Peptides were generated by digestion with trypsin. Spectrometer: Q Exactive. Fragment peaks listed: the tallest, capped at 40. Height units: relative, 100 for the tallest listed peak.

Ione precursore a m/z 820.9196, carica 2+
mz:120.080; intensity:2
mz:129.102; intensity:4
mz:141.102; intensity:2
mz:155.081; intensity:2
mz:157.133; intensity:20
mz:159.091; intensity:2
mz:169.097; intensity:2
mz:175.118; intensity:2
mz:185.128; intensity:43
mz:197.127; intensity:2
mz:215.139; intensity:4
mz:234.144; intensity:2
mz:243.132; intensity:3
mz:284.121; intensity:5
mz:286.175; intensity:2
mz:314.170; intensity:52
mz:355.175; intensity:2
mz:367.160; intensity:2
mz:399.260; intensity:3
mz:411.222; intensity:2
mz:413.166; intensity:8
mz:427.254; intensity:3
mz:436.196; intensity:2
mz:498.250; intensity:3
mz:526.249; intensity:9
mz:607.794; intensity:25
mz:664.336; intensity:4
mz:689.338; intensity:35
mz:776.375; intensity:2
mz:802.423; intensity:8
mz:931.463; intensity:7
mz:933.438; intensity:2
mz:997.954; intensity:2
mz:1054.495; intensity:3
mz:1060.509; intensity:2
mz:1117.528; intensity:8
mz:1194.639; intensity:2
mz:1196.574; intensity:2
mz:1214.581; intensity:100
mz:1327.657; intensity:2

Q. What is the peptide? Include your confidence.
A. ALEIPGEELPGVCSAR - secure, 99%

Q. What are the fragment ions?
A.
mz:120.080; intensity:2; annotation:none
mz:129.102; intensity:4; annotation:none
mz:141.102; intensity:2; annotation:none
mz:155.081; intensity:2; annotation:int. PG
mz:157.133; intensity:20; annotation:a2
mz:159.091; intensity:2; annotation:none
mz:169.097; intensity:2; annotation:none
mz:175.118; intensity:2; annotation:y1
mz:185.128; intensity:43; annotation:b2
mz:197.127; intensity:2; annotation:none
mz:215.139; intensity:4; annotation:int. LE-CO
mz:234.144; intensity:2; annotation:none
mz:243.132; intensity:3; annotation:int. LE
mz:284.121; intensity:5; annotation:int. PGE
mz:286.175; intensity:2; annotation:a3
mz:314.170; intensity:52; annotation:b3
mz:355.175; intensity:2; annotation:none
mz:367.160; intensity:2; annotation:none
mz:399.260; intensity:3; annotation:a4
mz:411.222; intensity:2; annotation:none
mz:413.166; intensity:8; annotation:int. PGEE
mz:427.254; intensity:3; annotation:b4
mz:436.196; intensity:2; annotation:y4
mz:498.250; intensity:3; annotation:none
mz:526.249; intensity:9; annotation:int. PGEEL
mz:607.794; intensity:25; annotation:y12²⁺
mz:664.336; intensity:4; annotation:y13²⁺
mz:689.338; intensity:35; annotation:y7
mz:776.375; intensity:2; annotation:none
mz:802.423; intensity:8; annotation:y8
mz:931.463; intensity:7; annotation:y9
mz:933.438; intensity:2; annotation:none
mz:997.954; intensity:2; annotation:none
mz:1054.495; intensity:3; annotation:none
mz:1060.509; intensity:2; annotation:y10
mz:1117.528; intensity:8; annotation:y11
mz:1194.639; intensity:2; annotation:none
mz:1196.574; intensity:2; annotation:y12-H2O
mz:1214.581; intensity:100; annotation:y12
mz:1327.657; intensity:2; annotation:y13